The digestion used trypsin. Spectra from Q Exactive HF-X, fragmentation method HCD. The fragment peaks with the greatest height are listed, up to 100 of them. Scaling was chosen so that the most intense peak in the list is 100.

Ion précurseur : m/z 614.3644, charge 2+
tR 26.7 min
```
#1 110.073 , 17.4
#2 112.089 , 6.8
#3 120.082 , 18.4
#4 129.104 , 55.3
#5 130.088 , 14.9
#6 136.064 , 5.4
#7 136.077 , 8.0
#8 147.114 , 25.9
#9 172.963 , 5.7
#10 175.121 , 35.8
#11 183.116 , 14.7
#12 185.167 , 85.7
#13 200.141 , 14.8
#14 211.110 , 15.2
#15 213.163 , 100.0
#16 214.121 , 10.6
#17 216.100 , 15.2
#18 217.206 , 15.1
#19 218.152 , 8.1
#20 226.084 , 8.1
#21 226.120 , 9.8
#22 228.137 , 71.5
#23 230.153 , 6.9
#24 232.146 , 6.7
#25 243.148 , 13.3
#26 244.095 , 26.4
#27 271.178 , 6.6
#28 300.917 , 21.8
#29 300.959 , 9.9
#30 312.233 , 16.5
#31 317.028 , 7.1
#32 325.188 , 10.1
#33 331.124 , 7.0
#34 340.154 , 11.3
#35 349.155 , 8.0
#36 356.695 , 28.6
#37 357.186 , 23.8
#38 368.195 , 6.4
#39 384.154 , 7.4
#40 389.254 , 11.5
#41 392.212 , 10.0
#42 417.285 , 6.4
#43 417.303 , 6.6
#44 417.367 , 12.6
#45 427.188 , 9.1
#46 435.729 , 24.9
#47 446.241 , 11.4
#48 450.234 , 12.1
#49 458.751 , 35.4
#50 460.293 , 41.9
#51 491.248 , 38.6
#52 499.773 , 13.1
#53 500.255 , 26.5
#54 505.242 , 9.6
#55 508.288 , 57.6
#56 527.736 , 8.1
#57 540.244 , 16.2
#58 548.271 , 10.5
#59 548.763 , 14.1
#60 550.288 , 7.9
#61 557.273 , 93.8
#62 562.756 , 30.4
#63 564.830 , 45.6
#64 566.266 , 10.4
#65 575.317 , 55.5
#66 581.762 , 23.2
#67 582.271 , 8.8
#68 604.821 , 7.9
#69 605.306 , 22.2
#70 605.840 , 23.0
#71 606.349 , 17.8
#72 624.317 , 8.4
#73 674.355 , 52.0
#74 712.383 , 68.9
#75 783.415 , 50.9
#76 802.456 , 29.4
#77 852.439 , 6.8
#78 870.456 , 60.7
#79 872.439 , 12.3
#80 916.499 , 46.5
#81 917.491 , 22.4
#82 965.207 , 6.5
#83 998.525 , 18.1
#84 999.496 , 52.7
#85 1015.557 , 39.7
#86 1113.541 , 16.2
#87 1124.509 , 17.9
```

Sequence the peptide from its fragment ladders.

Precursor: m/z 614.3644; charge: 2+; neutral mass: 1226.714 Da.

y series, C-terminal residue first, counted from water plus a proton (19.018):
y1 147.114: +128.096 = K
y2 218.152: +71.038 = A
y4 446.241: +228.089 = a gap (could be M + P, or N + N, in either order)
y6 674.355: +228.114 = a gap (could be D + L/I, or E + V, in either order)
y7 802.456: +128.101 = K
y8 916.499: +114.043 = N
y9 1015.557: +99.058 = V
Gap between the last y ion and the whole peptide (MH+): 212.16 = a gap (could be L/I + V, in either order)

b series from the N-terminal end, starting value H+ (1.007):
b2 213.163: +212.156 = a gap (could be L/I + V, in either order)
b3 312.233: +99.070 = V

That gives (212.156 Da)VNK(228.114 Da)(228.089 Da)AK; these steps do not settle the rest.

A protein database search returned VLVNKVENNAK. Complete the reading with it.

The gap of 212.156 is VL, calculated 212.152.
The gap of 228.114 is VE, calculated 228.111.
The gap of 228.089 is NN, calculated 228.086.
Peptide mass: 1226.698 Da (calculated).

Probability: 99%
Marked peaks: 213.163 = b2; 557.273 = y5-H2O; 185.167 = a2; 508.288 = y9 2+; 129.104 = y1-H2O; 674.355 = y6; 916.499 = y8; 564.830 = y10 2+; 1015.557 = y9; 458.751 = y8 2+; 802.456 = y7; 147.114 = y1; 998.525 = y9-NH3; 312.233 = b3; 130.088 = y1-NH3; 200.141 = y2-H2O; 499.773 = y9-NH3 2+; 450.234 = y8-NH3 2+; 446.241 = y4; 218.152 = y2